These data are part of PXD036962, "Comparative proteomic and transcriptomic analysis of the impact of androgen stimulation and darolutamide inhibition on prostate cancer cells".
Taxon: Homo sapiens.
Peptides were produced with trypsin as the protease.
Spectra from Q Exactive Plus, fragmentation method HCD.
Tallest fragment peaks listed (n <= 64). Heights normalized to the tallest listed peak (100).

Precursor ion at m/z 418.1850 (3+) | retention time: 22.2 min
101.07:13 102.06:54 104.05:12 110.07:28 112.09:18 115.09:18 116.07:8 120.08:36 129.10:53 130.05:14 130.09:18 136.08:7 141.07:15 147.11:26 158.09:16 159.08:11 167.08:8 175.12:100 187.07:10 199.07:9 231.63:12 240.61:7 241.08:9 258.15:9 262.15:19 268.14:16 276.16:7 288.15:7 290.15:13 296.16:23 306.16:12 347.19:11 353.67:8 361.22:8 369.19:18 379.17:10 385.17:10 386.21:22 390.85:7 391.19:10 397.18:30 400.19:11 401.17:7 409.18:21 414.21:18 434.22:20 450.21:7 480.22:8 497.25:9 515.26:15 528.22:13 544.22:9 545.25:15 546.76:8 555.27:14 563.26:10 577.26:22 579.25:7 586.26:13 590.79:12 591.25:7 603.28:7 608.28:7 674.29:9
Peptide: QREM[+15.9949]EEQMR (90%) / QREMEEQM[+15.9949]R (10%)
Same sequence; the site is what is uncertain.
Monoisotopic mass: 1251.5336 Da | Precursor error: -0.3 ppm | Backbone bonds with an ion: 5 of 8 | From protein: Splicing factor, proline- and glutamine-rich (SFPQ, P23246) | Protein positions: 582-590 | Taxon: Homo sapiens | Precursor neutral mass: 1251.533 Da
Annotated peaks (top candidate): 101.07 = a1+ | 102.06 = immonium E | 104.05 = immonium M | 112.09 = immonium R-NH3 | 158.09 = y1-NH3+ | 175.12 = y1+ | 268.14 = b2-NH3+ | 288.15 = y2-H2O+ | 306.16 = y2+ | 386.21 = a3+ | 397.18 = b3-NH3+ | 414.21 = b3+ | 434.22 = y3+ | 497.25 = b4-CH4SO+ | 544.22 = b4-NH3+ | 545.25 = y4-H2O+ | 563.26 = y4+ | 674.29 = y5-H2O+